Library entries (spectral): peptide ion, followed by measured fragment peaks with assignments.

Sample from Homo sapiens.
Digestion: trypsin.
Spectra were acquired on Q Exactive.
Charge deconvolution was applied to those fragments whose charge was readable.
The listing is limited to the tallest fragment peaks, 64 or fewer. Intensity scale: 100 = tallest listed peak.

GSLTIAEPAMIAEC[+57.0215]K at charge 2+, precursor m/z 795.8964
[120.080,7]
[129.102,11] y1-H2O
[136.076,9]
[145.060,3] b2
[147.112,7] y1
[169.096,11] internal-PA
[171.076,3]
[185.128,4] internal-IA
[187.144,14] internal-LT-CO
[197.128,14] internal-LT-H2O
[201.086,3] internal-AE
[201.122,3] internal-SL
[215.139,18] internal-LT
[240.133,21] b3-H2O
[244.164,3]
[258.144,8] b3
[266.149,3]
[284.159,4]
[286.103,4]
[298.136,4] internal-AEP
[300.137,17] internal-PAM
[304.114,3]
[307.142,20] y2
[313.185,3]
[314.168,8] internal-IAE
[323.170,8]
[335.171,3]
[341.143,3]
[341.181,58] b4-H2O
[359.192,19] b4
[385.225,3]
[409.244,4]
[412.216,7]
[413.219,11] internal-PAMI
[418.173,10] y3-H2O
[426.270,7]
[436.186,10] y3
[436.255,3]
[454.268,6] b5-H2O
[460.221,3] y8²⁺
[484.257,8] internal-PAMIA
[500.217,8]
[507.222,40] y4
[507.290,3]
[524.250,3]
[525.305,4] b6-H2O
[541.260,4]
[571.249,3]
[613.296,20] internal-PAMIAE
[617.332,4]
[620.304,22] y5
[751.346,6] y6
[764.404,18]
[919.434,100] y8
[934.513,12]
[935.502,4]
[988.584,3]
[1030.468,7] y9-H2O
[1048.483,14] y9
[1049.473,3]
[1097.583,3]
[1119.514,59] y10
[1232.589,12] y11
[1333.623,4]
P(correct): 99%

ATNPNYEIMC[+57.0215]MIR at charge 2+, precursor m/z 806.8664
[100.075,3]
[115.086,1]
[125.071,1]
[129.102,3]
[136.075,6] imm(Y)
[145.096,5] a2
[155.081,14] b2-H2O
[167.081,7]
[173.091,6] b2
[175.118,18] y1
[184.107,8] internal-NP-CO
[195.076,10]
[198.086,3]
[201.123,1]
[212.102,33] internal-NP
[226.082,6]
[250.116,3] internal-NY-CO
[269.123,9] b3-H2O
[278.111,3] internal-NY
[287.134,4] b3
[288.200,5] y2
[291.107,2]
[292.089,5]
[293.111,3] internal-YE
[300.154,1]
[309.118,3]
[326.144,1] internal-NPN
[330.143,4]
[375.164,10] internal-PNY
[394.131,2]
[405.160,3] internal-IMC[+57.0215]
[407.153,2] internal-NYE
[419.243,7] y3
[459.185,4]
[476.209,1]
[487.181,7]
[504.207,11] internal-PNYE
[520.277,1]
[534.197,1]
[562.244,1] y4-NH3
[579.271,19] y4
[600.261,1]
[617.292,3] internal-PNYEI
[710.311,50] y5
[748.333,3] internal-PNYEIM
[789.368,4]
[823.238,1]
[823.395,55] y6
[934.423,7] y7-H2O
[952.436,60] y7
[1097.486,2] y8-H2O
[1098.475,1] y8-NH3
[1115.499,69] y8
[1125.485,2]
[1151.575,1]
[1212.520,10] y9-NH3
[1229.543,39] y9
[1239.517,6]
[1241.508,3]
[1309.564,8] y10-NH3
[1326.594,100] y10
[1388.563,4]
[1406.587,8]
[1440.625,4] y11
P(correct): 99%

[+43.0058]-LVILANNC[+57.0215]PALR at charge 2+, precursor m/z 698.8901
[120.081,2]
[129.102,18] a1
[157.097,50] b1
[158.091,1] y1-NH3
[175.119,15] y1
[185.128,1] internal-LA
[185.164,5] internal-VI-CO
[199.180,6] internal-IL-CO
[213.159,8] internal-VI
[227.175,4] internal-IL
[228.170,7] a2
[256.165,100] b2
[271.176,2] y2-NH3
[282.181,1] internal-PAL
[288.203,2] y2
[298.212,1] internal-ILA
[300.130,1] internal-ANN
[326.243,3] internal-VIL
[329.127,1] internal-C[+57.0215]PA
[341.254,5] a3
[359.238,1] y3
[369.249,44] b3
[389.122,2] internal-NNC[+57.0215]
[413.214,1] internal-LANN
[439.266,7] y4-NH3
[456.292,24] y4
[460.160,1] internal-ANNC[+57.0215]
[482.333,8] b4
[573.242,1]
[599.296,3] y5-NH3
[616.323,12] y5
[681.514,1]
[696.319,1]
[713.339,2] y6-NH3
[730.366,13] y6
[810.358,1]
[827.383,6] y7-NH3
[844.407,41] y7
[855.379,2]
[898.418,14] y8-NH3
[915.444,85] y8
[926.413,2]
[1011.501,10] y9-NH3
[1028.528,65] y9
[1124.590,2] y10-NH3
[1141.613,25] y10
[1240.682,4] y11
P(correct): 90%

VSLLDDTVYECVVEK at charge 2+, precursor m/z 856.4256
[101.070,5]
[120.080,6]
[126.054,4]
[129.102,8] y1-H2O
[130.085,4] y1-NH3
[136.075,9] imm(Y)
[143.117,18]
[147.112,15] y1
[159.091,4]
[159.112,6] a2
[169.097,6] b2-H2O
[171.112,5]
[173.128,22] internal-SL-CO
[175.118,19]
[187.106,26] b2
[199.180,23] internal-LL-CO
[201.123,21] internal-SL
[227.174,7] internal-LL
[229.117,7] internal-LD
[231.060,5] internal-DD
[245.076,8]
[258.143,7] y2-H2O
[271.929,4]
[276.155,5] y2
[280.163,5]
[282.179,68] b3-H2O
[288.202,6]
[300.193,8] b3
[316.112,4]
[332.110,4] internal-DDT
[339.077,8]
[342.201,5] internal-LLD
[355.232,6]
[375.221,18] y3
[388.096,5]
[396.120,5] internal-YEC
[413.165,8]
[429.231,5] internal-SLLD
[431.177,7] internal-DDTV
[501.188,4]
[512.744,4]
[515.324,6]
[572.223,4]
[577.296,7] y5
[580.297,4]
[701.402,50]
[706.341,6] y6
[742.899,5]
[826.283,6]
[834.400,7]
[869.403,54] y7
[886.540,4]
[968.470,8] y8
[1069.521,20] y9
[1097.755,5]
[1129.592,35]
[1184.540,23] y10
[1282.585,4]
[1299.569,52] y11
[1412.656,27] y12
[1523.631,4]
[1526.798,4]
[1693.781,28]
[1710.798,100]
P(correct): 99%

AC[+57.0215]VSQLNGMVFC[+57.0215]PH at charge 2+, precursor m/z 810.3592
[101.071,9] imm(Q)
[110.071,19] imm(H)
[115.086,9]
[120.081,3] imm(F)
[127.087,3]
[129.102,11]
[133.043,9] imm(C(cam))
[136.075,3]
[138.091,3]
[147.112,6]
[156.076,65] y1
[169.096,5] internal-VS-H2O
[187.107,5] internal-VS
[198.148,5]
[199.107,6]
[199.180,7]
[201.087,5]
[204.079,16] a2
[215.048,23]
[216.097,16] internal-SQ
[218.058,9]
[226.117,3]
[228.133,5] internal-LN
[230.113,2]
[232.074,96] b2
[232.111,8]
[235.118,32] y2-H2O
[240.133,33]
[253.128,100] y2
[285.152,5]
[288.156,9]
[297.155,7]
[303.111,9] internal-NGM
[303.148,7] a3
[308.105,5] internal-FC[+57.0215]
[329.180,6] internal-SQL
[331.142,55] b3
[340.257,5]
[347.136,5] internal-C[+57.0215]VS
[395.148,5] y3-H2O
[400.164,6] b4-H2O
[402.177,6] internal-NGMV
[413.159,23] y3
[416.194,3] internal-LNGM
[418.174,6] b4
[435.200,3]
[546.235,3] b5
[560.226,32] y4
[659.296,24] y5
[737.376,4]
[790.332,3] y6
[805.376,2]
[818.436,8]
[819.440,18]
[847.353,21] y7
[933.504,33]
[944.382,6] b9-NH3
[961.395,26] y8
[1032.562,3]
[1074.491,11] y9
[1075.474,5]
[1185.523,5] y10-NH3
[1289.561,22] y11
[1519.720,2]
P(correct): 99%